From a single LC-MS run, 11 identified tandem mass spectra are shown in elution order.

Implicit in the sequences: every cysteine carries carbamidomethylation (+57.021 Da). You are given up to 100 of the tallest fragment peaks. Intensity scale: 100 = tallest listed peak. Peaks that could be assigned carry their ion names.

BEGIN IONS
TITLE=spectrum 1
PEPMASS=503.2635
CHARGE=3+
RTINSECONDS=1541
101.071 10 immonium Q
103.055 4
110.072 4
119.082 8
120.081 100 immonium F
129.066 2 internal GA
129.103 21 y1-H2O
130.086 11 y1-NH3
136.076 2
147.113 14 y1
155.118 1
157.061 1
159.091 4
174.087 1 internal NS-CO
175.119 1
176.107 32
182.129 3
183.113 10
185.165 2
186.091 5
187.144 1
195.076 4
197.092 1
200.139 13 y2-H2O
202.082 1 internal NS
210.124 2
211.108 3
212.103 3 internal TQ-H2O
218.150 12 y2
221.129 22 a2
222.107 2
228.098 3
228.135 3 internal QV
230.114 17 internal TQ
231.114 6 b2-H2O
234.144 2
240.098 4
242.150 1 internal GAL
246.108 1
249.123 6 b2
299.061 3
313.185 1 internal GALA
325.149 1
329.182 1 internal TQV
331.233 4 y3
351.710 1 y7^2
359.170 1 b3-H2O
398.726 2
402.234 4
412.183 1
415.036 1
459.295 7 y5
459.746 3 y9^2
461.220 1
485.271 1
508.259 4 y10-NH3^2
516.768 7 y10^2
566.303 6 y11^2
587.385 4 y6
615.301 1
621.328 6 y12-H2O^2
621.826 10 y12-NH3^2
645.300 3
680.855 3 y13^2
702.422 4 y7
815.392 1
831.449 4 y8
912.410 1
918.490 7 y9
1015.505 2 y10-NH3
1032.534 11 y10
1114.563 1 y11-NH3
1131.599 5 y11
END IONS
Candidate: FTQVNSEDKGALAK, probability 99%
PTMs: none | Residues the ladder does not order: G10-A11

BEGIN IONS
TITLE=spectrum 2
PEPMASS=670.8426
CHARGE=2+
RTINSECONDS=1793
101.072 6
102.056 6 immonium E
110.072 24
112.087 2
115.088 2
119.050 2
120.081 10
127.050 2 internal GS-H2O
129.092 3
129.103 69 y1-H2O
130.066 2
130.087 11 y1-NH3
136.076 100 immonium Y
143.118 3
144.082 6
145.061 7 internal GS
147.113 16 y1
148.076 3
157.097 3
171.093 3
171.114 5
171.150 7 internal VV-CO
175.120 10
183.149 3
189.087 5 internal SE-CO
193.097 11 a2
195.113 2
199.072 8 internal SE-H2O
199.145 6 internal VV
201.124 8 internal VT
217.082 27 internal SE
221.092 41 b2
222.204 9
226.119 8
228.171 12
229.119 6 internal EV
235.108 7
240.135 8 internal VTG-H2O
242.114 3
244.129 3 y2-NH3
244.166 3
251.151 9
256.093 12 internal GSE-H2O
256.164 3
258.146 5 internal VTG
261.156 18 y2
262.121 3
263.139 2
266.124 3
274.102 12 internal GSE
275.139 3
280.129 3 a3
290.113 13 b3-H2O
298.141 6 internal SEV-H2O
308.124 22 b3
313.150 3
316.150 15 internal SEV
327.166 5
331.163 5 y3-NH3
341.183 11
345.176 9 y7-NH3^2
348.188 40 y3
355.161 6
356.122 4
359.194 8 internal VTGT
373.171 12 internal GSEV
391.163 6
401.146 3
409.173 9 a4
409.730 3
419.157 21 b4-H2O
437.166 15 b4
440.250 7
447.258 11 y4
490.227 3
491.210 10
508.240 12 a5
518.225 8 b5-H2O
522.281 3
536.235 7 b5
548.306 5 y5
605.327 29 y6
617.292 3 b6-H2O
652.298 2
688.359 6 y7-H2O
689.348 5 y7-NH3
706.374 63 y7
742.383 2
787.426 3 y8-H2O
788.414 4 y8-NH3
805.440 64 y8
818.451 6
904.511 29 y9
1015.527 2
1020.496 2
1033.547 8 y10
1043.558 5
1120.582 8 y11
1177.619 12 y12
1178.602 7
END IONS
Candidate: YGSEVVTGTVSNK, probability 90%
PTMs: none | Residues the ladder does not order: none

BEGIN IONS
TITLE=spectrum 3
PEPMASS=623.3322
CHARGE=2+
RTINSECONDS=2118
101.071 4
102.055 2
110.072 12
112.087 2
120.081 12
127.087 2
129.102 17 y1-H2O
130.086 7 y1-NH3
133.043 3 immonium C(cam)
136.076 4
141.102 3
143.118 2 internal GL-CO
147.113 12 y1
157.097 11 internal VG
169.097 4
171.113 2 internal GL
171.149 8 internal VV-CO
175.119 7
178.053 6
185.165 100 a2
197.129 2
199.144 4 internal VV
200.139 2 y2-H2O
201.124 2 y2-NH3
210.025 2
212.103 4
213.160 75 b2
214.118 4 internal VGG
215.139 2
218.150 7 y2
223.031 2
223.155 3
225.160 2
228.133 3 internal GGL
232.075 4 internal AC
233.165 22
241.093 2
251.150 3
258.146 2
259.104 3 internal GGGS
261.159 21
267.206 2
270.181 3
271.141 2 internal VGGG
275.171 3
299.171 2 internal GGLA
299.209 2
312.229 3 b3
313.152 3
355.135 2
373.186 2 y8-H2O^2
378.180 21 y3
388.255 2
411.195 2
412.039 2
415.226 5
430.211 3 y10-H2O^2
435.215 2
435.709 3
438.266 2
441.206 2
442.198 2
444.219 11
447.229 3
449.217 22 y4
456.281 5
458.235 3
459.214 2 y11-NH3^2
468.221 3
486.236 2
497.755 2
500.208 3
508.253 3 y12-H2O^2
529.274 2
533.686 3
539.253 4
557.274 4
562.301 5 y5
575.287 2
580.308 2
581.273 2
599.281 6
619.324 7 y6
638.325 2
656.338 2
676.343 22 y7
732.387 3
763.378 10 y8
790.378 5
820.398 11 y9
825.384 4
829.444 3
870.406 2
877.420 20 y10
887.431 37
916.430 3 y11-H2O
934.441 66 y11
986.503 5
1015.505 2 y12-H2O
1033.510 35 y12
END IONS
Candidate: LVVGGGSGGLACAK, probability 99%
PTMs: only the fixed ones | Residues the ladder does not order: L1-V2

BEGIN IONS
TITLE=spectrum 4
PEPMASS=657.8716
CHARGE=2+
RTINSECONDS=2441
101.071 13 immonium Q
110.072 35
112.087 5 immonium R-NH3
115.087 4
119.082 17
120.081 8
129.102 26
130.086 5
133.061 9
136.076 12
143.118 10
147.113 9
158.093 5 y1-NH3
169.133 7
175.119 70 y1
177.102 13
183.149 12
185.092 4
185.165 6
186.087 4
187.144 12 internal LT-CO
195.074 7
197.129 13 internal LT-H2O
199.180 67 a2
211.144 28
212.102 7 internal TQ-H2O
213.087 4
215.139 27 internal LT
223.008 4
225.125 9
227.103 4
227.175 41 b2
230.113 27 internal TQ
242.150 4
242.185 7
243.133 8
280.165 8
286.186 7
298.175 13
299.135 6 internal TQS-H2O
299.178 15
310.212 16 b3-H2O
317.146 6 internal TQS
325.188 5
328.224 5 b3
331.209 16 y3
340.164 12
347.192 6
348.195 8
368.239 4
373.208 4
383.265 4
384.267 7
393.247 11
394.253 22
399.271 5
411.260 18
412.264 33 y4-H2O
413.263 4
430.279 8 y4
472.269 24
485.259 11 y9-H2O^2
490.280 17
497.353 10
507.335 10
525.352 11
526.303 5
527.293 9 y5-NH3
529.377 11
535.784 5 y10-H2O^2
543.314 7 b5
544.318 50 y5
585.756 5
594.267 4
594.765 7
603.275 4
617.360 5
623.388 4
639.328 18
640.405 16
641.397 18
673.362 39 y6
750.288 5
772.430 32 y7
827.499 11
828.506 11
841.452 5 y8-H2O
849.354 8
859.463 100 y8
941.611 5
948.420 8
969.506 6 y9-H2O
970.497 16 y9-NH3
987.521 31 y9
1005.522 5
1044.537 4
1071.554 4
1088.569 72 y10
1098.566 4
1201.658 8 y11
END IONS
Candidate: ILTQSVENVGVR, probability 99%
PTMs: none | Residues the ladder does not order: G10-V11

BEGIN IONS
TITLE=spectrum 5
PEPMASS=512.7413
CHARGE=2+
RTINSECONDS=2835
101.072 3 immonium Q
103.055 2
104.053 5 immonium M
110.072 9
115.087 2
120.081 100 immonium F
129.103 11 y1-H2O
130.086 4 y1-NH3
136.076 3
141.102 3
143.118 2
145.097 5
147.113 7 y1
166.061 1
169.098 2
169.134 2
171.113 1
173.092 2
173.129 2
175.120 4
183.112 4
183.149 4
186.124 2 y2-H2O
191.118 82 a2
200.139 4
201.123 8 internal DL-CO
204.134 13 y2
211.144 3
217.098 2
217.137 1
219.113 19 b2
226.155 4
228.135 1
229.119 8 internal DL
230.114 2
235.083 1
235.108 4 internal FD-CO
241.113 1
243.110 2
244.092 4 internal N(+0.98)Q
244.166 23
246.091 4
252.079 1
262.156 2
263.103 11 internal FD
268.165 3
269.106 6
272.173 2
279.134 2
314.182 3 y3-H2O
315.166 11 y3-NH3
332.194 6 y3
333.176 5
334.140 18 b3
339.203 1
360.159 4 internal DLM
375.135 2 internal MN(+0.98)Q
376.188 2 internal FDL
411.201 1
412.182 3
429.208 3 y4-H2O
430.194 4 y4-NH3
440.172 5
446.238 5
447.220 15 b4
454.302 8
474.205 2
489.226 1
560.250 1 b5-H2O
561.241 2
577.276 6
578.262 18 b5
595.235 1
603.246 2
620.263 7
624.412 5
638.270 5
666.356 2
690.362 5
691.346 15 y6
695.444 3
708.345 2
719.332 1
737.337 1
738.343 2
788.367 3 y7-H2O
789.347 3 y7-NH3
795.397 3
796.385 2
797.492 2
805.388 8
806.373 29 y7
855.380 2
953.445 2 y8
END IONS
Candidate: AFDLMN(+0.98)QGK, probability 85%; AFDLMNQ(+0.98)GK, probability 10%
The fragments leave the site open.
PTMs: deamidation on N6 | Residues the ladder does not order: none

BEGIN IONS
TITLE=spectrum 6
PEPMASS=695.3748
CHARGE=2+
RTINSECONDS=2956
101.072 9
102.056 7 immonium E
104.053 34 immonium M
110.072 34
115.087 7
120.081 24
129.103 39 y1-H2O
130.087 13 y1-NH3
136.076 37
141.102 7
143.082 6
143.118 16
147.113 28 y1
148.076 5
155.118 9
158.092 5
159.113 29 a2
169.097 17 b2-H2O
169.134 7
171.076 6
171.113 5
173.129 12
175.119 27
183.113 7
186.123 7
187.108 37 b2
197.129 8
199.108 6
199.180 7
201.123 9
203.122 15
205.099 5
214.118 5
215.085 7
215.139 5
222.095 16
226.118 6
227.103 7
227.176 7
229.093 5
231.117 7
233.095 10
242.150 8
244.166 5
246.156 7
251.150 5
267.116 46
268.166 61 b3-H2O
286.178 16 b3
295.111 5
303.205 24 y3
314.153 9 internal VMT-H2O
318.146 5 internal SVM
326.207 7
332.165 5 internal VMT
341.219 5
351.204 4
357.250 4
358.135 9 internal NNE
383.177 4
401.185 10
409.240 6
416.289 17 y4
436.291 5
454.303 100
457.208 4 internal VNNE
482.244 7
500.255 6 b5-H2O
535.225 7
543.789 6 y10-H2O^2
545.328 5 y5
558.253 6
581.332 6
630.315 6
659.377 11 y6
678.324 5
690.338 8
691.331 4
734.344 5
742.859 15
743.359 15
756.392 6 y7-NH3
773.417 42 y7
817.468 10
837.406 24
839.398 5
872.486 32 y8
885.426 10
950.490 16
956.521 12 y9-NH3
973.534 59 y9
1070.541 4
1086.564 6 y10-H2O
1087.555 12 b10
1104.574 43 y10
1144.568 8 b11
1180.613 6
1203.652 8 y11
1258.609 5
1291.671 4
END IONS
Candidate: VSVMTVNNEIGVK, probability 99%
PTMs: none | Residues the ladder does not order: V1-S2

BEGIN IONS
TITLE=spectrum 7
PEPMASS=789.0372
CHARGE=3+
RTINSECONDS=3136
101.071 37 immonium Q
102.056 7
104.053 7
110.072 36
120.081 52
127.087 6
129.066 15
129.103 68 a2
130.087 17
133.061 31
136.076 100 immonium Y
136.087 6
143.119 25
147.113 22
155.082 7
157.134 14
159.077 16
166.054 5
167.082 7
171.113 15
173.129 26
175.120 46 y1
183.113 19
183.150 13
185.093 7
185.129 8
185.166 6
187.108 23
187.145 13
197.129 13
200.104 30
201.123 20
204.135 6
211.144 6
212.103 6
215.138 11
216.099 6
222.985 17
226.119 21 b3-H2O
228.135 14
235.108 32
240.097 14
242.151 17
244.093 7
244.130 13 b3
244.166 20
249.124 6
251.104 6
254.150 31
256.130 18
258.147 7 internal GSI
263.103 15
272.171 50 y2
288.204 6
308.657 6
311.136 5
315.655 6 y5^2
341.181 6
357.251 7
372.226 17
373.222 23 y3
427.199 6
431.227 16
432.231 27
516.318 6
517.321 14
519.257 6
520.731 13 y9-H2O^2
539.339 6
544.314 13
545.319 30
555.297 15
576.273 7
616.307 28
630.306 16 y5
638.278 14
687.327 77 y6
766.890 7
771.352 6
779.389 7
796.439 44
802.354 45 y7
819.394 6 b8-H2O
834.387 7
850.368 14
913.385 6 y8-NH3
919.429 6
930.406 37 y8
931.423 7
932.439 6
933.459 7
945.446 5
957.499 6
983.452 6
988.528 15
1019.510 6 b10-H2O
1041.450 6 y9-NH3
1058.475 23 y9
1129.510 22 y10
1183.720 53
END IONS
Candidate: VGSITYDTLSAQAQQDGPCTPR, probability 90%
PTMs: only the fixed ones | Residues the ladder does not order: V1-S3, I4-Q12, P18-C19

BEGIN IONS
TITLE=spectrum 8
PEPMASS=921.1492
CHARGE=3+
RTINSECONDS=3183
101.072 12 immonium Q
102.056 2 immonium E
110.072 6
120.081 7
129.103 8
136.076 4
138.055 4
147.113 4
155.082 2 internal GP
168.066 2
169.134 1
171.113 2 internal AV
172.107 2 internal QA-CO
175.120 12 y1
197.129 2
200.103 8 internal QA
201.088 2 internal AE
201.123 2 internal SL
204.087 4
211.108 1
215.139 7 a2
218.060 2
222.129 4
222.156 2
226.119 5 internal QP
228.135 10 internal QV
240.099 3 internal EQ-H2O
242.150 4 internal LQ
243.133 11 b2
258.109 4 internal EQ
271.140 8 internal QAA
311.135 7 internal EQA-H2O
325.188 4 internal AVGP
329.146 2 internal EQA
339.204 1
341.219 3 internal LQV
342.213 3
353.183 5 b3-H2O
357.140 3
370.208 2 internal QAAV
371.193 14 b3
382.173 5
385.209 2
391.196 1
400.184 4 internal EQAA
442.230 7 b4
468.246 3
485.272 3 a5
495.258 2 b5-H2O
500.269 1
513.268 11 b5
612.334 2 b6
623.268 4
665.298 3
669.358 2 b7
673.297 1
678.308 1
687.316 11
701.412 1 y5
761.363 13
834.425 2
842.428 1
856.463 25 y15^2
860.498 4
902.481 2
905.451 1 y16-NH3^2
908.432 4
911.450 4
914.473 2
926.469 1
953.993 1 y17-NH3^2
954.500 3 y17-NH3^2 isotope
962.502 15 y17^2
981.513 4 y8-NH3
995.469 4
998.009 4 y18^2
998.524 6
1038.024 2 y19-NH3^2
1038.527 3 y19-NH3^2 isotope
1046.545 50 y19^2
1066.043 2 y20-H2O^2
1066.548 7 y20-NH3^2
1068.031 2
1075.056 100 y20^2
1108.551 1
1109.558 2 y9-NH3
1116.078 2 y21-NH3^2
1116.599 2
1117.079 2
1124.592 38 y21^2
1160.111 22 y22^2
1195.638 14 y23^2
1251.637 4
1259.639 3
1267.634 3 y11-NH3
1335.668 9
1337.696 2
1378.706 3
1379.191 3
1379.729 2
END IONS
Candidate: LEQAAVGPAPDSLQVSAQPAEQELRR with an M+1 precursor, probability 90%
PTMs: none | Residues the ladder does not order: L1-E2, P10-D11, S12-E21, Q22-R25

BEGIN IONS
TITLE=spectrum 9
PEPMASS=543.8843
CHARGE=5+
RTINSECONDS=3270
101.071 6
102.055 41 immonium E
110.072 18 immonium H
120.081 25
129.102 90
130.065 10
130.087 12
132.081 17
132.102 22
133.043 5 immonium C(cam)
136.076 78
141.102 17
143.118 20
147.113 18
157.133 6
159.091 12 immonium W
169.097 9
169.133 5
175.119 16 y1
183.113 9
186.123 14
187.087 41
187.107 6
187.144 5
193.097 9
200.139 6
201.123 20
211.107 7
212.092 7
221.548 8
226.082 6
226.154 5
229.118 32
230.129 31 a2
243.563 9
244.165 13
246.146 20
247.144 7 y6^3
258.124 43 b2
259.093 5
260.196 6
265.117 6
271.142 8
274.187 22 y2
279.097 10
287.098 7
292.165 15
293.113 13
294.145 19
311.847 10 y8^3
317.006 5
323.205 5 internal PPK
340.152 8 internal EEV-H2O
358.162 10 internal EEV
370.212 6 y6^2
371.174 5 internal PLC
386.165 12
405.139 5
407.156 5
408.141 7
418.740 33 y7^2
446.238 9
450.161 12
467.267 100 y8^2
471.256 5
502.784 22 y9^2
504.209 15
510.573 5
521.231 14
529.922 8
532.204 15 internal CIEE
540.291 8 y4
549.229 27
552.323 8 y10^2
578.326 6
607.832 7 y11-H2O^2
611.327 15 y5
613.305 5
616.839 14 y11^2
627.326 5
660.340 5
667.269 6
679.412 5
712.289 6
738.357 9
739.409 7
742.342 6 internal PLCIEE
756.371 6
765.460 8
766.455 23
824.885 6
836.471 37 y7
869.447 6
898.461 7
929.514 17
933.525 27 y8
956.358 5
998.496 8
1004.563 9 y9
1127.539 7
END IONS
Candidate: AWEAGKPLCIEEVEVAPPKAHEVR, probability 90%
PTMs: only the fixed ones | Residues the ladder does not order: A1-W2, E3-V13, H21-E22

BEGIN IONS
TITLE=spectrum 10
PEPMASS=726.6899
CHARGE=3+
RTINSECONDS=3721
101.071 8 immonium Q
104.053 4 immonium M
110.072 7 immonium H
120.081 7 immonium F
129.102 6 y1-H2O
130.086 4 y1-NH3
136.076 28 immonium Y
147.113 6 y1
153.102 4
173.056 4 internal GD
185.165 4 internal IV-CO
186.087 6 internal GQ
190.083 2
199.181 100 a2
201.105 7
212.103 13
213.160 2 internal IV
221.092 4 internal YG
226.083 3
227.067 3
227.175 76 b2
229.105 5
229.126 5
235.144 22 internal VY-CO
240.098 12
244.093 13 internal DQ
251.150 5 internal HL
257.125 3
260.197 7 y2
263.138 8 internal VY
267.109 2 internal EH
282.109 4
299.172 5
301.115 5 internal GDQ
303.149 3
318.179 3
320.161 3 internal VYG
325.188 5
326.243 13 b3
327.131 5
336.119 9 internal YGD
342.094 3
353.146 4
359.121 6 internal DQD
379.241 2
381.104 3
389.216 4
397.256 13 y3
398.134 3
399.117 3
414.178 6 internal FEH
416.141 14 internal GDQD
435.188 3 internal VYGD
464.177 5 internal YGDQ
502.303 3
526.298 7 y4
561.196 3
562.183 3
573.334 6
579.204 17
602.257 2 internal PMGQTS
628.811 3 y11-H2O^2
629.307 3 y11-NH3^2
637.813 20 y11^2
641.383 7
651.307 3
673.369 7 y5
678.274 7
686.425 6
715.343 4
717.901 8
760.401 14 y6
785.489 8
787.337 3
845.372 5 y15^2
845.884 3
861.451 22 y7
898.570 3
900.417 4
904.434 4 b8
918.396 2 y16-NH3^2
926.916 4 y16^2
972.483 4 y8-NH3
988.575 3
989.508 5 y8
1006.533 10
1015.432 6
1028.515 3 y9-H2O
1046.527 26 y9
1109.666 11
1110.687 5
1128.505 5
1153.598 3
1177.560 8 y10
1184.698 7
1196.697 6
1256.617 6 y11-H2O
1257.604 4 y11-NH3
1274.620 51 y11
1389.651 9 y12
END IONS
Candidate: LIVYGDQDPMGQTSFEHLK, probability 99%
PTMs: none | Residues the ladder does not order: G5-Q7

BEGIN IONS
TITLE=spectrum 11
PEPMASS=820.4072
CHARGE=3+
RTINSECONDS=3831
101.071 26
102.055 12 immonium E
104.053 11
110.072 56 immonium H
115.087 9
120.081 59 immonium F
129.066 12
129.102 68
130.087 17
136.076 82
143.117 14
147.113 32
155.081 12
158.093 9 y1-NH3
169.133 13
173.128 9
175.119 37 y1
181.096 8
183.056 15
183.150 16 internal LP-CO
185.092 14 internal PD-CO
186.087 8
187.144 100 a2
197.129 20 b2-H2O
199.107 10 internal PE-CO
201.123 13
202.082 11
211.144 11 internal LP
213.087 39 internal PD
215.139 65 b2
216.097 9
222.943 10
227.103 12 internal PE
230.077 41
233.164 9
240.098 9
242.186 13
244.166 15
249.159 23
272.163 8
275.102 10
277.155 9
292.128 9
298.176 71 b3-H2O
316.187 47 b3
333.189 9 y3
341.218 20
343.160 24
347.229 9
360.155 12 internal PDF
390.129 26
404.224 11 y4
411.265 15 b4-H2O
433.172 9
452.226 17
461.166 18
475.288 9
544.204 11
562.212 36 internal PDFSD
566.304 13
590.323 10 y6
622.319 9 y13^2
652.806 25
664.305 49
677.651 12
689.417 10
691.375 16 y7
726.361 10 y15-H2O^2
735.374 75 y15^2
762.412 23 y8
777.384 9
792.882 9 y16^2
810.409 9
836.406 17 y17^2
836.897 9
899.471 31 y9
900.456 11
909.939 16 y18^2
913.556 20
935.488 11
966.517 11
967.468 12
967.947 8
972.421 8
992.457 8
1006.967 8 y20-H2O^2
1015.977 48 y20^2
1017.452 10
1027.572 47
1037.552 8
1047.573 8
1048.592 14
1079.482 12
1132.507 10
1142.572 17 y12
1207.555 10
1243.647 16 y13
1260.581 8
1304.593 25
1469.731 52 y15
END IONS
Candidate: TITLPDFSDPETGSVHATSVAASR, probability 99%
PTMs: none | Residues the ladder does not order: T1-I2, P5-D6, P10-E11, G13-V15, S19-V20, A22-S23

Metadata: This one is from Homo sapiens. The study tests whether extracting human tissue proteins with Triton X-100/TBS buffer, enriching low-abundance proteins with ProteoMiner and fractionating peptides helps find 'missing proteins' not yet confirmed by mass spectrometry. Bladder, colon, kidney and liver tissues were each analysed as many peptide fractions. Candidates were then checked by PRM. Sample conditions: material: liver tissue; method: LC-MS/MS, Q Exactive HF. The fragmentation method was HCD.